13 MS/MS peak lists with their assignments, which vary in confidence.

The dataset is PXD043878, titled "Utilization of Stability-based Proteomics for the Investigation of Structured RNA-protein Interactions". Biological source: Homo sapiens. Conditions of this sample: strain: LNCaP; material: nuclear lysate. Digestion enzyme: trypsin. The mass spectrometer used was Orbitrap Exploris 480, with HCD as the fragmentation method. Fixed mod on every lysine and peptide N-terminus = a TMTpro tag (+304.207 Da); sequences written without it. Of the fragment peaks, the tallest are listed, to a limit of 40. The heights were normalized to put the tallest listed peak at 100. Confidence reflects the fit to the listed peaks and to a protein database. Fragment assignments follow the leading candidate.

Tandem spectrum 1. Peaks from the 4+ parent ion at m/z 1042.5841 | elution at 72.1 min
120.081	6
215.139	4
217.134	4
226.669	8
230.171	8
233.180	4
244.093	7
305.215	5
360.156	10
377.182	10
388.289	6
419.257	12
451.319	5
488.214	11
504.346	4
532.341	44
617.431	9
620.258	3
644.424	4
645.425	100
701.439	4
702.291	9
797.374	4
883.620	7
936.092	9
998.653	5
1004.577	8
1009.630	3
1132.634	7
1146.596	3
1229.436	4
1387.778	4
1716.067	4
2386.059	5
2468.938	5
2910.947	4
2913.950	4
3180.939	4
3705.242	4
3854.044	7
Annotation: {"y1": 451.319, "y2": 883.620, "y3": 998.653, "y8^2": 936.092, "y9^2": 1009.630, "b1": 419.257, "b2": 532.341, "b3": 645.425, "b6": 1004.577, "b7": 1132.634, "a2": 504.346, "a3": 617.431, "int TI": 215.139, "int DQ": 244.093, "int PFD": 360.156, "int PFDQ": 488.214, "imm. F": 120.081, "whole tag": 305.215}
ID: NLIPFDQMTIEDLNEAFPETKLDKK with an M+1 precursor [0.80]; NLIPFDQMTIEDLN[Deamidated]EAFPETKLDKK [0.10]
The 1 Da shift has two readings: isotope or deamidation.
Protein's organism: Homo sapiens

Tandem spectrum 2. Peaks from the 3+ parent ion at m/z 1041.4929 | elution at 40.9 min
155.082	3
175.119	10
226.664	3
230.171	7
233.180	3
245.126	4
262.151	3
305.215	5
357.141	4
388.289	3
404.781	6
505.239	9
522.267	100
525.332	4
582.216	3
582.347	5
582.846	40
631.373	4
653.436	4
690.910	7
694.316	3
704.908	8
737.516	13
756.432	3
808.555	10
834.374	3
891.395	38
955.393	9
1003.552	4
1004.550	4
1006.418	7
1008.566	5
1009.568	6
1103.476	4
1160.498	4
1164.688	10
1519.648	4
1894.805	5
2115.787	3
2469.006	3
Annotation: {"y1": 175.119, "y2": 262.151, "y4": 522.267, "y6": 694.316, "y9": 955.393, "b1": 737.516, "b2": 808.555, "b2^2": 404.781, "b5^2": 525.332, "b6": 1164.688, "b6^2": 582.846, "b7^2": 631.373, "b8^2": 704.908, "y2-NH3": 245.126, "y4-NH3": 505.239, "y8-CH4SO": 834.374, "y9-CH4SO": 891.395, "y10-CH4SO": 1006.418, "y11-CH4SO": 1103.476, "y12-CH4SO": 1160.498, "y16-CH4SO": 1519.648, "y19-CH4SO": 1894.805, "int PG": 155.082, "int PGSD": 357.141, "whole tag": 305.215}
ID: KAPGSDPFMSSGQGPN[Deamidated]GGM[Oxidation]GDPYSR [0.85]; other [0.15]
Modified residues: deamidation on N16 and oxidation on M19
Chemical formula: C120[13C]14H206N32[15N]4O45S2
Precursor error: -5.2 ppm
Cleavages seen: 11 of 24
Protein's organism: Homo sapiens

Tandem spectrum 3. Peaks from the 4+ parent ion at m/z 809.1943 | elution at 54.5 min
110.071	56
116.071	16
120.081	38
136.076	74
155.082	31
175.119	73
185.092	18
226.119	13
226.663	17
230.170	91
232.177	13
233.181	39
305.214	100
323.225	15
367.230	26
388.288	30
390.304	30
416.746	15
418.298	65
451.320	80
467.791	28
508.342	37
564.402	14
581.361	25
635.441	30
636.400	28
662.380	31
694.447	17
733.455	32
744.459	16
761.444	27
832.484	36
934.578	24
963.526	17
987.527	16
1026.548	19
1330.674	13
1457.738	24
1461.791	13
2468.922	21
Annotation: {"y1": 175.119, "y5": 934.578, "y5^2": 467.791, "b1": 418.298, "b2": 581.361, "b3": 694.447, "a1": 390.304, "int DKN": 662.380, "imm. Y": 136.076, "whole tag": 305.214}
ID: IYLEGKIDYGEYMDKNNVR with an M+1 precursor [0.85]; other [0.15]
Modified residues: only the fixed ones
Chemical formula: C127[13C]21H233N29[15N]6O42S
Cleavages seen: 5 of 18
Protein's organism: Homo sapiens

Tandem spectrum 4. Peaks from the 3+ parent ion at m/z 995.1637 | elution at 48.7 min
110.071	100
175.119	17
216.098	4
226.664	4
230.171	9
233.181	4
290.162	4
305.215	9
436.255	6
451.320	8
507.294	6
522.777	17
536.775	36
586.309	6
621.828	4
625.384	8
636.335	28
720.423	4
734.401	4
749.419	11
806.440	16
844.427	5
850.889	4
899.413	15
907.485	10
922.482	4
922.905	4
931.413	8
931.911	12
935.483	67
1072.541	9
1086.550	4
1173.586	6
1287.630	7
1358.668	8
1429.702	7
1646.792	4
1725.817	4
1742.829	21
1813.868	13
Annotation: {"y1": 451.320, "y3": 625.384, "b4": 734.401, "b6": 922.482, "whole tag": 305.215}
ID: TAQETSTM[Oxidation]TMNVSQVDDVVSSK with an M+1 precursor [0.30]; TAQETSTMTM[Oxidation]NVSQVDDVVSSK with an M+1 precursor [0.15]; TAQETSTMTM[Oxidation]N[Deamidated]VSQVDDVVSSK [0.10]; other [0.45]

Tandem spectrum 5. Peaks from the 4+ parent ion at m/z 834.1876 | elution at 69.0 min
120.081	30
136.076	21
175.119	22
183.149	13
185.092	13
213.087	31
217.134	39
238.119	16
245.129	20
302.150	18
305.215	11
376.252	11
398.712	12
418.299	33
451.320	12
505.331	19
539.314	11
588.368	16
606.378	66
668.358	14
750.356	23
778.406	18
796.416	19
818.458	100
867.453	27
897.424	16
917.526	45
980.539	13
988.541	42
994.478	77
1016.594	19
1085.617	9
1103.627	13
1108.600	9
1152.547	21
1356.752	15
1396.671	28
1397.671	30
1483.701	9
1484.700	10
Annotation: {"y1": 175.119, "y8": 778.406, "y10": 988.541, "y14": 1356.752, "b1": 376.252, "b2": 539.314, "b3": 668.358, "b4": 796.416, "b5": 867.453, "b6": 980.539, "b7": 1108.600, "imm. Y": 136.076, "whole tag": 305.215}
ID: AYEQALQYSPYGSTLPASLPLGSASVTTR with an M+1 precursor [0.90]
Modified residues: only the fixed ones
Chemical formula: C143[13C]7H235N35[15N]2O48
Cleavages seen: 11 of 28
Protein's organism: Homo sapiens

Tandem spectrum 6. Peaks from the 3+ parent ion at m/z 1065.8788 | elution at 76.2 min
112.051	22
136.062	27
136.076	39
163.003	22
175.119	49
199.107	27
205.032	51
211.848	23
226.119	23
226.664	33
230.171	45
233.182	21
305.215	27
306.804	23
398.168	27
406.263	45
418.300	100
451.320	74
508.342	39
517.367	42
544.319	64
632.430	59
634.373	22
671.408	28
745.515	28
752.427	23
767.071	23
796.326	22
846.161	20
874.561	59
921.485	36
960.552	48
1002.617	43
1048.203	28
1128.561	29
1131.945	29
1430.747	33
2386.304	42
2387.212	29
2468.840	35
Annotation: {"y1": 175.119, "y5": 544.319, "y13": 1430.747, "b1": 418.300, "b3": 632.430, "b4": 745.515, "b5": 874.561, "b6": 1002.617, "int PQGD": 398.168, "whole tag": 305.215}
ID: LLTLEQPQGDSM[Oxidation]MTCEQAQLLANLAR with an M+1 precursor [0.45]; LLTLEQPQGDSMM[Oxidation]TCEQAQLLANLAR with an M+1 precursor [0.45]
The doubt is over which residue is modified.
Protein's organism: Homo sapiens

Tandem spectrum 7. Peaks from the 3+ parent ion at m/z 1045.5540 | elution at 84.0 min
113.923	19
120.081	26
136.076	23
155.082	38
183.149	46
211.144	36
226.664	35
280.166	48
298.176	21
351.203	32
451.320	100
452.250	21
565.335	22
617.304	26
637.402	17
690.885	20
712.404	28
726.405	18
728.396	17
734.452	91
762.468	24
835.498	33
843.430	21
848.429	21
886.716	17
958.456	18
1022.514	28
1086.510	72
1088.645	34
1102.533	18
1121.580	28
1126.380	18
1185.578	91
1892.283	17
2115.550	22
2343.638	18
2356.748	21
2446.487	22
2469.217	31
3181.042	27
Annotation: {"y1": 451.320, "y2": 637.402, "y3": 734.452, "y4": 835.498, "y7": 1088.645, "b1": 452.250, "b2": 565.335, "b3": 728.396, "b4": 843.430, "b5": 958.456, "b7": 1086.510, "b8": 1185.578, "b7-CH4SO": 1022.514, "b8-CH4SO": 1121.580, "int PG": 155.082, "int PI-CO": 183.149, "int PI": 211.144, "int PIS-H2O": 280.166, "int PIS": 298.176, "imm. F": 120.081, "imm. Y": 136.076}
ID: M[Oxidation]LYDDAGVPISAMFITPGVTPWK with an M+1 precursor [0.99]
Modified residues: oxidation on M1
Chemical formula: C133[13C]14H227N27[15N]4O39S2
Cleavages seen: 12 of 22
Protein's organism: Homo sapiens

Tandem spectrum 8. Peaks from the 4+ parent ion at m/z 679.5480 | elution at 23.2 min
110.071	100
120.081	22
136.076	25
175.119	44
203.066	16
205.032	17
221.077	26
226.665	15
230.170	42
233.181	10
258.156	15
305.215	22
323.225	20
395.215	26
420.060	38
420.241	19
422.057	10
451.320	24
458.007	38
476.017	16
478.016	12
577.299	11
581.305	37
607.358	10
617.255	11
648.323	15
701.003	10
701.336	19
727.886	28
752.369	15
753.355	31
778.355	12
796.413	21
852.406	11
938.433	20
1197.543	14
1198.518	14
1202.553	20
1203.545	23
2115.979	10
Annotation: {"y2": 221.077, "b8^2": 727.886, "b9^2": 796.413, "b13^3": 701.336, "y2-H2O": 203.066, "imm. H": 110.071, "whole tag": 305.215}
ID: ESKVN[Deamidated]GDDHHEEDM[Oxidation]DMSD [0.35]; ESKVN[Deamidated]GDDHHEEDMDM[Oxidation]SD [0.20]; other [0.45]
The doubt is over which residue is modified.

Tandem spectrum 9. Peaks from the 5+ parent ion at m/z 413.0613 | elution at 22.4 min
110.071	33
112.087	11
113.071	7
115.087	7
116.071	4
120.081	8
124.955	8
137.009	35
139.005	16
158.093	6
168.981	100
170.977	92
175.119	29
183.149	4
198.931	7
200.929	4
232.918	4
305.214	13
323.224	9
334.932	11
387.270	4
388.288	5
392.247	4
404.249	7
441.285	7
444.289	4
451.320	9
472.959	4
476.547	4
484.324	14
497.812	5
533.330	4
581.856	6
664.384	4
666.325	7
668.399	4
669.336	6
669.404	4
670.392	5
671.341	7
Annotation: {"y1": 175.119, "y3": 387.270, "y4": 484.324, "y9^2": 497.812, "y10^2": 533.330, "y11^2": 581.856, "b3^2": 323.224, "b9^3": 404.249, "y1-NH3": 158.093, "b5-NH3^2": 441.285, "imm. R-NH3": 112.087, "whole tag": 305.214}
ID: RIAPRPASGPIRPIVR with an M+1 precursor [0.99]
Modified residues: only the fixed ones
Chemical formula: C86[13C]7H163N29[15N]2O21
Cleavages seen: 8 of 15
Protein's organism: Homo sapiens

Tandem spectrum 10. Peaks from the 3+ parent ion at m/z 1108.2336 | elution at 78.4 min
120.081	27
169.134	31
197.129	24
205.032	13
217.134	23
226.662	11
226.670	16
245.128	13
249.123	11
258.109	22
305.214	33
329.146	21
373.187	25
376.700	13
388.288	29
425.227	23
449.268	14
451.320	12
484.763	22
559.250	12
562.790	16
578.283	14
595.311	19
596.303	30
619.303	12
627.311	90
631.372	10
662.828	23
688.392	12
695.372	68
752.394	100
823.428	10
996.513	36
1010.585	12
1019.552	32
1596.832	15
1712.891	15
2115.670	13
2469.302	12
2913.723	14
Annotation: {"y5": 578.283, "y6": 1010.585, "y12": 1596.832, "b2": 449.268, "b3": 596.303, "b4": 695.372, "b5": 752.394, "b7": 996.513, "b4-CH4SO": 631.372, "b5-CH4SO": 688.392, "int QEA": 329.146, "int PFQ": 373.187, "imm. F": 120.081, "whole tag": 305.214}
ID: GSM[Oxidation]VGPFQEAAFALPVSGMDKPVFTD [0.90]
Modified residues: oxidation on M3
Chemical formula: C138[13C]14H234N30[15N]4O44S2
Precursor error: -3.6 ppm
Cleavages seen: 8 of 25
Protein's organism: Homo sapiens

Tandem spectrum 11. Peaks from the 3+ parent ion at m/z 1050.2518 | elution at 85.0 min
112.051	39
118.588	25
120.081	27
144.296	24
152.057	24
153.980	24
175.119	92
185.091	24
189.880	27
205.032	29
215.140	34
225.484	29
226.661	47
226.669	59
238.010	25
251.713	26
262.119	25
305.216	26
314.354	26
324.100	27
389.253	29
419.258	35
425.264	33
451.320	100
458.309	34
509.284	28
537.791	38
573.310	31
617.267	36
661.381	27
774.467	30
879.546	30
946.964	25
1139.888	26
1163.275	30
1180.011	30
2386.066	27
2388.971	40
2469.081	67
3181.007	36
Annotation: {"y1": 451.320, "b2": 419.258, "b4": 661.381, "b5": 774.467, "whole tag": 305.216}
ID: GGLELGDAGAAGQLVLTNPWNIMIK with an M+2 precursor [0.30]; GGLELGDAGAAGQLVLTNPWN[Deamidated]IMIK with an M+1 precursor [0.15]; GGLELGDAGAAGQLVLTN[Deamidated]PWNIMIK with an M+1 precursor [0.05]; other [0.50]
The 1 Da shift has two readings: isotope or deamidation.

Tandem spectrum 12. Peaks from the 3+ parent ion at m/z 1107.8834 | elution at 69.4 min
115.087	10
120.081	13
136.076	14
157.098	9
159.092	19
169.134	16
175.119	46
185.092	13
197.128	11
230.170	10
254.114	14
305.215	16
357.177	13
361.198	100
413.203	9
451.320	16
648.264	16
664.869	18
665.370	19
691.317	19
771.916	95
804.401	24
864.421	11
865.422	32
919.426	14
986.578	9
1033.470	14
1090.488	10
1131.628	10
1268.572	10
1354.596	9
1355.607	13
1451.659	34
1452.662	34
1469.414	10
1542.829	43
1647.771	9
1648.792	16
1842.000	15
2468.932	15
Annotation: {"y1": 175.119, "y2": 361.198, "y5": 691.317, "y6": 804.401, "y7": 919.426, "y8": 1033.470, "y11": 1354.596, "y12": 1451.659, "y14": 1647.771, "b5": 986.578, "b9^2": 664.869, "b11": 1542.829, "b11^2": 771.916, "int PS-CO": 157.098, "int PV-CO": 169.134, "int PS": 185.092, "int PV": 197.128, "int PTVD": 413.203, "int PSSFND": 648.264, "imm. F": 120.081, "imm. W": 159.092, "whole tag": 305.215, "b9^2+i": 665.370, "y11+i": 1355.607, "y12+i": 1452.662}
ID: RPLWESGPTVDMPVPSSFNDISQDWR with an M+1 precursor [0.90]
Modified residues: only the fixed ones
Chemical formula: C142[13C]7H223N37[15N]2O45S
Cleavages seen: 12 of 25
Protein's organism: Homo sapiens

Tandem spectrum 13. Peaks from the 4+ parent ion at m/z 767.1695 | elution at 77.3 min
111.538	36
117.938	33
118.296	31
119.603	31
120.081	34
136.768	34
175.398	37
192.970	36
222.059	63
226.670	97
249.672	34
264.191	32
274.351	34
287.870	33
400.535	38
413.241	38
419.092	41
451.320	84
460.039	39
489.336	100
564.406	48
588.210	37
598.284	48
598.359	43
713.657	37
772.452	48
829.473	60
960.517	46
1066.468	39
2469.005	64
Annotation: {"y1": 451.320, "y2": 598.359, "b2": 489.336, "b5": 772.452, "b6": 829.473, "b7": 960.517, "int VAEL": 413.241, "int PTGENV": 598.284}
ID: LAPAN[Deamidated]GMPTGENVISVAELINAM[Oxidation]K [0.85]; other [0.15]
Modified residues: deamidation on N5 and oxidation on M23
Chemical formula: C121[13C]14H227N29[15N]4O42S2
Precursor error: +1.8 ppm
Cleavages seen: 6 of 23
Protein's organism: Homo sapiens